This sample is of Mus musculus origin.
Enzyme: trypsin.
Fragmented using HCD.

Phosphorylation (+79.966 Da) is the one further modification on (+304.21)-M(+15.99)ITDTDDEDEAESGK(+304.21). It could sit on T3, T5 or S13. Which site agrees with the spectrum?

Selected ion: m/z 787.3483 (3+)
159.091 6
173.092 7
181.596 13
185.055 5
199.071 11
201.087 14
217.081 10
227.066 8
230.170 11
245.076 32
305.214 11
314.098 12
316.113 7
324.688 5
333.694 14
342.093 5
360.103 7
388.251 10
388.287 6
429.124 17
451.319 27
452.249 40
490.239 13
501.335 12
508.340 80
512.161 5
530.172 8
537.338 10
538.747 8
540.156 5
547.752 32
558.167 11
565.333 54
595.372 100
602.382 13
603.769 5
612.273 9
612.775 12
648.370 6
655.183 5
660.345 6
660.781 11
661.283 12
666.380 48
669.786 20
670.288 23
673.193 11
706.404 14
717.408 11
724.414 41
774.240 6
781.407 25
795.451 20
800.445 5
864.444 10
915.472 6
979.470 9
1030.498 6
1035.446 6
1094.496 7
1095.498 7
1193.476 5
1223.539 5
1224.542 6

The observation of b3 at 666.380 and b4 at 781.407 is consistent with T5 and inconsistent with T3. ion(s): y3 at 595.372, y4 at 724.414 and y5 at 795.451 | fits: T5 | does not fit: S13. The site of modification is T5; the peptide is (+304.21)-M(+15.99)ITDT(+79.97)DDEDEAESGK(+304.21).

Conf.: 99%
Marked peaks: internal EA-CO 173.092; internal TD-H2O 199.071; internal EA 201.087; internal TD 217.081; internal DE-H2O 227.066; internal DE 245.076; intact tag 305.214; internal DEA 316.113; internal DDE-H2O 342.093; internal DDE 360.103; y1 451.319; b1 452.249; b2-CH4SO 501.335; y2 508.340; a2 537.338; b2 565.333; y3 595.372; b3-CH4SO 602.382; b3-H2O 648.370; b3 666.380; y4-H2O 706.404; b4-CH4SO 717.408; y4 724.414; b4 781.407; y5 795.451; b5-H3PO4 864.444; b6-H3PO4 979.470; b7-H3PO4 1094.496; b7-H3PO4 iso1 1095.498; b8-H3PO4 1223.539; b8-H3PO4 iso1 1224.542